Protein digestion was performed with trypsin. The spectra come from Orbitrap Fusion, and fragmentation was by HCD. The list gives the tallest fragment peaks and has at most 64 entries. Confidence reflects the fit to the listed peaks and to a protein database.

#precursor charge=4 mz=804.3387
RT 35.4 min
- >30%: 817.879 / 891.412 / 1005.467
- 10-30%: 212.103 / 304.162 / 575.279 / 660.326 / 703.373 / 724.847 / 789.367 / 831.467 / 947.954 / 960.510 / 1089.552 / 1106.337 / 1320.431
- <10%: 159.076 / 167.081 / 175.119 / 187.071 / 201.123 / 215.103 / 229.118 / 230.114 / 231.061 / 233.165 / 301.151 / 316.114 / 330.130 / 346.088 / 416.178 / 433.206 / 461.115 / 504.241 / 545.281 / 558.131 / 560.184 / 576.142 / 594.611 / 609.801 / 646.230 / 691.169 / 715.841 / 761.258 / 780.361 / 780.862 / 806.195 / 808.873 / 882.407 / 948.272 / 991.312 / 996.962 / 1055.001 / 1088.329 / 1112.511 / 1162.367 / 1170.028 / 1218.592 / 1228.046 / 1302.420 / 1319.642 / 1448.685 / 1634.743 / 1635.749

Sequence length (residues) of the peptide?
A total of 29 residues.

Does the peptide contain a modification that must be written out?
The answer is no.

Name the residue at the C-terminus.
Arginine, written R.

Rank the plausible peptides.
* ASAADDDDDDDVDLFGEETEEEKKAAEER [high, 99%]

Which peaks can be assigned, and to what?
- y14++, 817.879
- y15++, 891.412
- y17++, 1005.467
- b11, 1106.337
- b13, 1320.431
- b3-H2O, 212.103
- y5, 575.279
- y16++, 947.954
- y2, 304.162
- y6, 703.373
- y12++, 724.847
- y11++, 660.326
- y7, 831.467
- y9, 1089.552
- y13++, 789.367
- y8, 960.510
- y11, 1319.642
- y10, 1218.592
- y14-H2O++, 808.873
- internal DDD, 346.088
- y18++, 1055.001
- y4, 504.241
- internal DD, 231.061
- internal DDDD, 461.115
- y1, 175.119
- internal DL-CO, 201.123
- b2, 159.076
- b4, 301.151
- internal AD, 187.071
- b11-H2O, 1088.329
- b3, 230.114
- b5, 416.178
- y15-H2O++, 882.407
- y17-NH3++, 996.962
- y12-H2O++, 715.841
- y15+++, 594.611
- y19++, 1112.511
- internal DV, 215.103
- y12, 1448.685
- b10, 991.312
- y14 M+1, 1635.749
- y20++, 1170.028
- y13-NH3++, 780.862
- b8, 761.258
- internal DL, 229.118
- y3, 433.206
- internal DDV, 330.130
- b13-H2O, 1302.420
- y14, 1634.743
- internal GEE, 316.114
- y20+++, 780.361
- y9++, 545.281
- b7, 646.230
- y10++, 609.801

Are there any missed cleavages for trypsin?
2 missed: after K23 and K24.

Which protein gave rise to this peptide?
Elongation factor 1-delta (O81918, Beta vulgaris), residues 98 to 126.

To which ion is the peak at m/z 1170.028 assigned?
Peak at m/z 1170.028, assigned y20++: the last 20 residues (DDVDLFGEETEEEKKAAEER), charge 2+.

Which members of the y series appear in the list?
y1, y2, y3, y4, y5, y6, y7, y8, y9, y10, y11, y12, y13, y14, y15, y16, y17, y18, y19 and y20.